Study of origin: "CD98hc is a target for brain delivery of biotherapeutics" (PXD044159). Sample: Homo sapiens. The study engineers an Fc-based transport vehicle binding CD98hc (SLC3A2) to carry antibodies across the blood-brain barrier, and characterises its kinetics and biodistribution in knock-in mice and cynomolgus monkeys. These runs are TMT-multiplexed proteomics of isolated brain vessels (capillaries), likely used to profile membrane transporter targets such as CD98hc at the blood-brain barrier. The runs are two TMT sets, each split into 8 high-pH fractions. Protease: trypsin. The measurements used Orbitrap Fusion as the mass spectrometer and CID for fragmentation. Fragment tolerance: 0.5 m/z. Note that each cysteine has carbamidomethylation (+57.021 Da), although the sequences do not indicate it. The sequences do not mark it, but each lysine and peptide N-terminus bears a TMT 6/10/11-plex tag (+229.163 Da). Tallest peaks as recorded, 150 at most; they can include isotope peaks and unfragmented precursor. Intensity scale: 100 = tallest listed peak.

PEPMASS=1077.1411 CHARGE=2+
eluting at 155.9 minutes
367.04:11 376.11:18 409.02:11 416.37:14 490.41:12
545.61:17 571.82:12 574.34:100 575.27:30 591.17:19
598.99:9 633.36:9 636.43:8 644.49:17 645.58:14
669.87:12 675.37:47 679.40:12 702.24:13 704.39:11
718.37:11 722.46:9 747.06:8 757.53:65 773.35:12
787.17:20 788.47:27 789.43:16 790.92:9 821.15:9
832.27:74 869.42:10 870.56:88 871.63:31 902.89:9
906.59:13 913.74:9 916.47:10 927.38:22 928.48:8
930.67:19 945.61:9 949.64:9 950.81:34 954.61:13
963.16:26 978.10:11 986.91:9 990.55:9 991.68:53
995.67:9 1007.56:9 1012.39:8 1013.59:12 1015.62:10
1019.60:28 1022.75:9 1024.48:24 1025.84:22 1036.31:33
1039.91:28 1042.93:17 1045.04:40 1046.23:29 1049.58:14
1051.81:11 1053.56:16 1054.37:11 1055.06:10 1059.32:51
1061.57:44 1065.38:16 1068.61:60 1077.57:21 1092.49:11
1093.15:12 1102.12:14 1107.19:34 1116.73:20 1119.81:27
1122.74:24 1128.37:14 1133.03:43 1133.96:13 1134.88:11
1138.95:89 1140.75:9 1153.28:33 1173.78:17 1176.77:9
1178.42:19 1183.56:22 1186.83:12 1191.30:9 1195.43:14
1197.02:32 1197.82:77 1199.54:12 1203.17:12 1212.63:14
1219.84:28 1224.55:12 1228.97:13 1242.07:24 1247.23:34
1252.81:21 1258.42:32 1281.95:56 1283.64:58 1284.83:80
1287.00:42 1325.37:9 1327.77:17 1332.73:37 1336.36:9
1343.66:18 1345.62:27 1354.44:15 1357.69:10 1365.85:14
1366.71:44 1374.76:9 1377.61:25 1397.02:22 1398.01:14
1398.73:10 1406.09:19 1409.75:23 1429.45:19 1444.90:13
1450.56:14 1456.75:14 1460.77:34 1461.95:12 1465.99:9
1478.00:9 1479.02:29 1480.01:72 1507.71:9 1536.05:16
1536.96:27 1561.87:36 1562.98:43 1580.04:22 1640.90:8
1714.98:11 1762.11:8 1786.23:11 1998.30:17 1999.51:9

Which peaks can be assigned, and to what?
y1 = 376.11, y3 = 574.34, y4 = 675.37, y5 = 788.47, y10 = 1283.64, b1 = 416.37, b3 = 644.49, b4 = 757.53, b5 = 870.56, b6 = 927.38, b9 = 1252.81, b10 = 1365.85, b11 = 1479.02, b12 = 1580.04, b11-H2O = 1460.77, b12-H2O = 1561.87, y3 iso1 = 575.27, y5 iso1 = 789.43, b5 iso1 = 871.63, b6 iso1 = 928.48, b11-H2O iso1 = 1461.95, b12-H2O iso1 = 1562.98

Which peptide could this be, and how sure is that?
{"WEVLIGSTHILTPTK": "almost certain"}

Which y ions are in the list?
y1, y3, y4, y5 and y10.